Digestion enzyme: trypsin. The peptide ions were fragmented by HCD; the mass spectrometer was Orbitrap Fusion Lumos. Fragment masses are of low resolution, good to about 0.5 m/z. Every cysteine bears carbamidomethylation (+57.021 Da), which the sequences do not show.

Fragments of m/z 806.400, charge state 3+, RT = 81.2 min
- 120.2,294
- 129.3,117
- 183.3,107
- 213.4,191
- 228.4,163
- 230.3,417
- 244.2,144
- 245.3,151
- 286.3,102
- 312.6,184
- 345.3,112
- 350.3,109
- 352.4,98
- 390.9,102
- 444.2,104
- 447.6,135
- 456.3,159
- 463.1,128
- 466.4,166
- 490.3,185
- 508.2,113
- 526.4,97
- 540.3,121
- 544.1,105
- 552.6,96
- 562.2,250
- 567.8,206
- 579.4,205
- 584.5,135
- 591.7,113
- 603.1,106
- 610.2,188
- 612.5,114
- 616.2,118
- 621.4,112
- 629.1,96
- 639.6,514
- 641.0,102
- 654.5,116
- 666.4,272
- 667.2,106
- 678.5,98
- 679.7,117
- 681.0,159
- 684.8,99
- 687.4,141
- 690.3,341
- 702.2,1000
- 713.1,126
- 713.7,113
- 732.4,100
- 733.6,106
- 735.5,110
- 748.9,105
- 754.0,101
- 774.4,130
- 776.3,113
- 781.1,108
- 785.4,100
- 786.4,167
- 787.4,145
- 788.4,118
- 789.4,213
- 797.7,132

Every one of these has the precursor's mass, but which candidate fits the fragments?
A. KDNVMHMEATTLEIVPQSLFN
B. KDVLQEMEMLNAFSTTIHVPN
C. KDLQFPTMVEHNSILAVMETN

Select B (KDVLQEMEMLNAFSTTIHVPN).

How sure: 99%
Annotated peaks:
- immonium F, 120.2
- y2, 230.3
- b2, 244.2
- b4, 456.3
- y4, 466.4
- y10(2+), 544.1
- y5, 579.4
- b5, 584.5
- b11(2+), 666.4
- b12(2+), 702.2